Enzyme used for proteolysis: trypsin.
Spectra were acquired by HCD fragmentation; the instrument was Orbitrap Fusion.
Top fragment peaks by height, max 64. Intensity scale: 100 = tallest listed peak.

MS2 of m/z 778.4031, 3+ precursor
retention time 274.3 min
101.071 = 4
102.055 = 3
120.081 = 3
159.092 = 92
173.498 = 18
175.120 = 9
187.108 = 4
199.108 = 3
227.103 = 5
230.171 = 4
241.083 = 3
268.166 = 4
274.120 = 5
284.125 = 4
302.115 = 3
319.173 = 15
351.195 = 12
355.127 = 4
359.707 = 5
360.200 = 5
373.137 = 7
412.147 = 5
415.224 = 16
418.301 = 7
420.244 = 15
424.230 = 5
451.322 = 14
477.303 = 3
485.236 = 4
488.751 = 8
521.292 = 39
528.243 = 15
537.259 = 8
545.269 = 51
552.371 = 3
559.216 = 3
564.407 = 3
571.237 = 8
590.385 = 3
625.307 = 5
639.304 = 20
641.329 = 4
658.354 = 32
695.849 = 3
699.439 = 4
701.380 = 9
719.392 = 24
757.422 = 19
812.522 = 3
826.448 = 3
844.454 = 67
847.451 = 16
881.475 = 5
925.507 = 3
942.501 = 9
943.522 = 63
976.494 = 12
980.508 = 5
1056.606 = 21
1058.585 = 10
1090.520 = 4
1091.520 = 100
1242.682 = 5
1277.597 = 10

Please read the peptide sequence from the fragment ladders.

With a charge of 3+, the precursor at m/z 778.4031 amounts to 2332.187 Da as a neutral molecule.

y ladder (C-terminus first), start = water + proton (19.018):
y1 175.120: +156.102 = R
y3 319.173: +144.053 = perhaps G + S (order unknown)
y5 545.269: +226.096 = perhaps E + P (order unknown)
y6 658.354: +113.085 = L/I
y7 757.422: +99.068 = V
y8 844.454: +87.032 = S
y9 943.522: +99.068 = V
y10 1056.606: +113.084 = L/I
y11 1242.682: +186.076 = W
From the final y ion to the full peptide (MH+): 1090.51 = an unread stretch

b series, N-terminal end first, starting from the mass of a proton (1.007):
b1 420.244: +419.237 = D with the terminal +304.21
b2 521.292: +101.048 = T
b4 719.392: +198.100 = perhaps P + T (order unknown)
b5 847.451: +128.059 = Q
b6 976.494: +129.043 = E
b7 1091.520: +115.026 = D
b8 1277.597: +186.077 = W

What the steps support is (tmtpro)-DT<gap 198.100>QEDWLVSVL<gap 226.096><gap 144.053>R; they leave the rest open. L stands for leucine or isoleucine, which have the same mass.

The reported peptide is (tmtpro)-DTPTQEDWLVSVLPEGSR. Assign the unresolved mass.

Gap 198.100 -> PT (198.100)
Gap 226.096 -> PE (226.095)
Gap 144.053 -> GS (144.053)
Total: 2332.187 Da calculated, 2332.187 Da from the precursor.

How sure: almost certain
Peak assignments: imm(Q) (101.071), imm(E) (102.055), imm(W) (159.092), y1 (175.120), int VS (187.108), int TP (199.108), int PE (227.103), int DW-CO (274.120), int PEG (284.125), int DW (302.115), y3 (319.173), int QED-H2O (355.127), int QED (373.137), b1 (420.244), b2 (521.292), y5-NH3 (528.243), y5 (545.269), int QEDW (559.216), int PTQED (571.237), y6-NH3 (641.329), y6 (658.354), b4-H2O (701.380), b4 (719.392), y7 (757.422), y8-H2O (826.448), y8 (844.454), b5 (847.451), y9-H2O (925.507), y9 (943.522), b6 (976.494), y10 (1056.606), b7 (1091.520), y11 (1242.682), b8 (1277.597)